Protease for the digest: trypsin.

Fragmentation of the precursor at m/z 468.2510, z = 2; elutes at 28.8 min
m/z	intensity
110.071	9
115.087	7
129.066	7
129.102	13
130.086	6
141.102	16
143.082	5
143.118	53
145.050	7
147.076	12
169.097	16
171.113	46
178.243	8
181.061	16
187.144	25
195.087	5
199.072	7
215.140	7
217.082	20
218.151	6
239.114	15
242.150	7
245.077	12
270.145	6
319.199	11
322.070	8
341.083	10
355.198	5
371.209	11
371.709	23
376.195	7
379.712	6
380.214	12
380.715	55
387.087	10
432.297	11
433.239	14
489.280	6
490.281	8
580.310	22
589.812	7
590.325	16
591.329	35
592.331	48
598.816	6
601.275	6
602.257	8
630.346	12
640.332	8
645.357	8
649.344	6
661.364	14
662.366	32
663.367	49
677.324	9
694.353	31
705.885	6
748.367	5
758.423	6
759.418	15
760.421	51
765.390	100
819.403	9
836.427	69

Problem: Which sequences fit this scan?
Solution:
#1 VAANFNTAK [99%]

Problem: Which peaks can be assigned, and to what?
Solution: 218.151 (y2); 319.199 (y3); 433.239 (y4); 580.310 (y5); 694.353 (y6); 765.390 (y7); 836.427 (y8); 171.113 (b2); 242.150 (b3); 129.102 (y1-H2O); 130.086 (y1-NH3); 677.324 (y6-NH3); 748.367 (y7-NH3); 819.403 (y8-NH3); 143.118 (a2)

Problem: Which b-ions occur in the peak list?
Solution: b2 and b3.

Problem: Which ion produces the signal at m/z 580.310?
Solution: Ion: y5. m/z: 580.310. Corresponds to the last 5 residues (FNTAK), charge 1+.